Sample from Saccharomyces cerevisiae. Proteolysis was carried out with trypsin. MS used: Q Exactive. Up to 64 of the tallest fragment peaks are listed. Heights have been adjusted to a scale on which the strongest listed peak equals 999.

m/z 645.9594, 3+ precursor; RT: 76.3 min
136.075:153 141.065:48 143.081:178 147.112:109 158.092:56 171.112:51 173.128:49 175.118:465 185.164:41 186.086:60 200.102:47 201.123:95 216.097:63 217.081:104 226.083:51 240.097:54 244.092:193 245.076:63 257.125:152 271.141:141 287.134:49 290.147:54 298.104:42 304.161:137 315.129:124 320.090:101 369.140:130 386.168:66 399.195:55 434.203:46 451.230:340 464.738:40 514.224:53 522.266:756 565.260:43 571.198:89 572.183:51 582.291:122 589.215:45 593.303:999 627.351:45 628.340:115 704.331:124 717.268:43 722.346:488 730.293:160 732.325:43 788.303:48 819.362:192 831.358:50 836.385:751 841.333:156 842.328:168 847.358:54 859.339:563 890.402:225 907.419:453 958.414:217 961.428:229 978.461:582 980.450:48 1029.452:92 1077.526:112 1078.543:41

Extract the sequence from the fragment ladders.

The precursor appears at m/z 645.9594 with charge 3+; its neutral mass is 1934.856 Da.

y series, C-terminal residue first, counted from water plus a proton (19.018):
y1 175.118: +156.100 = R
y2 304.161: +129.043 = E
y3 451.230: +147.069 = F
y4 522.266: +71.036 = A
y5 593.303: +71.037 = A
y6 722.346: +129.043 = E
y7 836.385: +114.039 = N
y8 907.419: +71.034 = A
y9 978.461: +71.042 = A
y10 1077.526: +99.065 = V
Subtract the last y ion from the whole peptide (MH+): 858.34 = a stretch that the mass alone does not identify

Here is the b series, read from the N-terminus and starting from a proton (1.007):
b2 143.081: +142.074 = possibly A + A
b3 271.141: +128.060 = Q
b4 399.195: +128.054 = Q
b5 514.224: +115.029 = D
b7 730.293: +216.069 = a mass that would fit D + T, or E + S
b8 859.339: +129.046 = E
b9 958.414: +99.075 = V
b10 1029.452: +71.038 = A

Together the steps give <142.074>QQD<216.069>EVAANEAAFER, with each open stretch written as its mass.

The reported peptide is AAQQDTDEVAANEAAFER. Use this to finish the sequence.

142.074: AA, 142.074 by calculation
216.069: TD, 216.075 by calculation
Whole peptide: calculated 1934.861 Da, measured 1934.856.

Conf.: very high
Peaks accounted for: 143.081 b2, 158.092 y1-NH3, 171.112 internal-VA, 175.118 y1, 186.086 internal-AN, 200.102 internal-AQ, 216.097 internal-QD-CO, 217.081 internal-DT, 244.092 internal-QD, 245.076 internal-DE, 257.125 internal-QQ, 271.141 b3, 287.134 y2-NH3, 290.147 internal-AAF, 304.161 y2, 315.129 internal-ANE, 386.168 internal-AANE, 399.195 b4, 434.203 y3-NH3, 451.230 y3, 514.224 b5, 522.266 y4, 593.303 y5, 704.331 y6-H2O, 722.346 y6, 730.293 b7, 819.362 y7-NH3, 836.385 y7, 841.333 b8-H2O, 842.328 b8-H2O M+1, 859.339 b8, 890.402 y8-NH3, 907.419 y8, 958.414 b9, 961.428 y9-NH3, 978.461 y9, 1029.452 b10, 1077.526 y10